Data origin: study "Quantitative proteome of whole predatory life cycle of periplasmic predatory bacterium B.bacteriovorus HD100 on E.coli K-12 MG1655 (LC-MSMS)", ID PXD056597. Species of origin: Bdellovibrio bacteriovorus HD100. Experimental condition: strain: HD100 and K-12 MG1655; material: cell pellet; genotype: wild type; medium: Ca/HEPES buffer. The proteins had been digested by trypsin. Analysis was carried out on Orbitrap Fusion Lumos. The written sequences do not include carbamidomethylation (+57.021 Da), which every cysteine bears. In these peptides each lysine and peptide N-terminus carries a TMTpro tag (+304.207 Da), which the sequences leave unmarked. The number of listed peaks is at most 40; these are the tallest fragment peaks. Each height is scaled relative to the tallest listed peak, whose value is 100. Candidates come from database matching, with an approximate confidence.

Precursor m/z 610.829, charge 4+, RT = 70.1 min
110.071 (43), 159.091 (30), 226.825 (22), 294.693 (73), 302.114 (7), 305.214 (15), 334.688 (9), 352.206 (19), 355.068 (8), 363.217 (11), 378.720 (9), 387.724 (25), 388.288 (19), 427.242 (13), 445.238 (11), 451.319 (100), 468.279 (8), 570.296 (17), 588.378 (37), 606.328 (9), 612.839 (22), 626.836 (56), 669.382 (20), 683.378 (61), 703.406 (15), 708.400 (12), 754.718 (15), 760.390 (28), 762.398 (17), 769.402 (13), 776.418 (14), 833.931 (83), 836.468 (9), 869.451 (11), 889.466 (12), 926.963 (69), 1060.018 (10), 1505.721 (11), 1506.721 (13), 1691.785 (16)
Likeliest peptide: YTRPEMGLLWDADHK
Certainty: confident, 99%
PTMs: only the fixed ones; Cleavages seen: 10 of 14; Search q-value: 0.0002; Source protein: Adenylosuccinate lyase (B9G79_09340, A0A1Z3N8F3); Residues: 5-19; Order not shown by the fragments: T2-R3, P4-G7
Fragment annotation: 451.32 y1, 588.38 y2, 294.69 y2^2, 703.41 y3, 352.21 y3^2, 387.72 y4^2, 889.47 y5, 445.24 y5^2, 468.28 b1, 363.22 b3^2, 570.30 b7^2, 626.84 b8^2, 683.38 b9^2, 776.42 b10^2, 833.93 b11^2, 869.45 b12^2, 926.96 b13^2, 378.72 y4-H2O^2, 708.40 b3-NH3, 606.33 parent-H2O^4, 302.11 internal WD, 110.07 immonium H, 159.09 immonium W, 305.21 tag ion